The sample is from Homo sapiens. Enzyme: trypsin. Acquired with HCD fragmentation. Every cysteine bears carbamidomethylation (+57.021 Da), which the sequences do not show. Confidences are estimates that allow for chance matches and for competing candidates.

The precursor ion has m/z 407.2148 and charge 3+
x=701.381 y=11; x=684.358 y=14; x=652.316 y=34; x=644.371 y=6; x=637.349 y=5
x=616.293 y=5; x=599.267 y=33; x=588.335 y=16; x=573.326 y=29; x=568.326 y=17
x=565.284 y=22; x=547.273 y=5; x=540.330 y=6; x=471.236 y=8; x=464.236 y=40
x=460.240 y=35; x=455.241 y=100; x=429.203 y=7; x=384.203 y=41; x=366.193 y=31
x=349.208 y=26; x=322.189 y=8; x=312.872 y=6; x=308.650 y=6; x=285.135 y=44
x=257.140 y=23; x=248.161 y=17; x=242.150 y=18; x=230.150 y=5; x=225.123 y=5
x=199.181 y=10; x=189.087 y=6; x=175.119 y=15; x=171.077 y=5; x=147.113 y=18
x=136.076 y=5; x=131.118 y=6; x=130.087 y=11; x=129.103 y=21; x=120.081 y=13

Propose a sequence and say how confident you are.
  HFVALSTN[Deamidated]TTK 0.99

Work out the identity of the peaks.
147.11 y1; 248.16 y2; 349.21 y3; 464.24 y4; 565.28 y5; 652.32 y6; 285.14 b2; 384.20 b3; 455.24 b4; 568.33 b5; 129.10 y1-H2O; 130.09 y1-NH3; 230.15 y2-H2O; 547.27 y5-H2O; 366.19 b3-H2O; 637.35 b6-H2O; 257.14 a2; 540.33 a5; 171.08 internal-ST-H2O; 189.09 internal-ST; 120.08 immonium F

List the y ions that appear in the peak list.
y1, y2, y3, y4, y5 and y6.

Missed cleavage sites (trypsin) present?
No site was missed.